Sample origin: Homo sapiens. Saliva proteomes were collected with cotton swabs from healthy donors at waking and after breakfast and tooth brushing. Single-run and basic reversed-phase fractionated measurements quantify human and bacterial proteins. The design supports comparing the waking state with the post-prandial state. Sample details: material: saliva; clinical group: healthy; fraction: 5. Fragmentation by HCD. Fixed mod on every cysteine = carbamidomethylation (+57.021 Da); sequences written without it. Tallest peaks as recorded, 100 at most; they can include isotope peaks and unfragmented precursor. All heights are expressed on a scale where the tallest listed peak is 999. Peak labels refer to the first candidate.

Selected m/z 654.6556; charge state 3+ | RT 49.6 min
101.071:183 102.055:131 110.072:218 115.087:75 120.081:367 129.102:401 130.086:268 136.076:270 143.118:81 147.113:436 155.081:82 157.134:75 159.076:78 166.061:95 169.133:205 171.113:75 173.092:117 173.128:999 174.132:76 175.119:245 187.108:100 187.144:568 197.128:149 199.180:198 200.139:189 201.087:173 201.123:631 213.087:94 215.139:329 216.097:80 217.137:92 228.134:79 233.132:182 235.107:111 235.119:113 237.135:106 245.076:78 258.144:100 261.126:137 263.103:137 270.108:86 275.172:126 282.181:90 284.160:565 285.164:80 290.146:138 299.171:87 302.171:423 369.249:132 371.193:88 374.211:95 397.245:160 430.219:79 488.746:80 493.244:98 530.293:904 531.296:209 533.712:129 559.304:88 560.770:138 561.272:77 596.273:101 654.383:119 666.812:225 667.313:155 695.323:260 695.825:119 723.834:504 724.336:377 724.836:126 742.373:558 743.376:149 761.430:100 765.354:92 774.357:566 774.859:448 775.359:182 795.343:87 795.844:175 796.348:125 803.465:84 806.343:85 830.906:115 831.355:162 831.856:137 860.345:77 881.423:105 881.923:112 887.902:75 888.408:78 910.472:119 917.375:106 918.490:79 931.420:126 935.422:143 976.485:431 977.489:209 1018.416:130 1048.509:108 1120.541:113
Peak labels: 110.072 = imm. H; 129.102 = y1-H2O; 130.086 = y1-NH3; 147.113 = y1; 155.081 = int. GP; 159.076 = int. TG; 173.128 = a2; 174.132 = a2 isotope; 187.144 = int. LT-CO; 197.128 = int. LT-H2O; 200.139 = y2-H2O; 201.123 = b2; 213.087 = int. PD; 215.139 = int. LT; 216.097 = int. TGG; 235.119 = int. PH; 258.144 = y3-NH3; 270.108 = int. GPD; 275.172 = y3; 284.160 = b3-H2O; 285.164 = b3-H2O isotope; 302.171 = b3; 397.245 = b4-H2O; 488.746 = y10++; 530.293 = y6; 531.296 = y6 isotope; 560.770 = y12++; 561.272 = y12++ isotope; 666.812 = y14++; 667.313 = y14++ isotope; 695.323 = y15++; 695.825 = y15++ isotope; 723.834 = y16++; 724.336 = y16++ isotope; 724.836 = y16++ 2nd isotope; 742.373 = y8; 743.376 = y8 isotope; 774.357 = y17++; 774.859 = y17++ isotope; 775.359 = y17++ 2nd isotope; 830.906 = y18++; 881.423 = y19++; 881.923 = y19++ isotope; 976.485 = y10; 977.489 = y10 isotope; 1120.541 = y12
Best hit: SLTLTGGPDGSPHPDPSAGAK
P(correct): 99%
Other contenders: nothing close
Modifications: none
Chemical formula: C83H132N24O31
Precursor error: -2.1 ppm
Organism: Homo sapiens
Precursor neutral mass: 1960.945 Da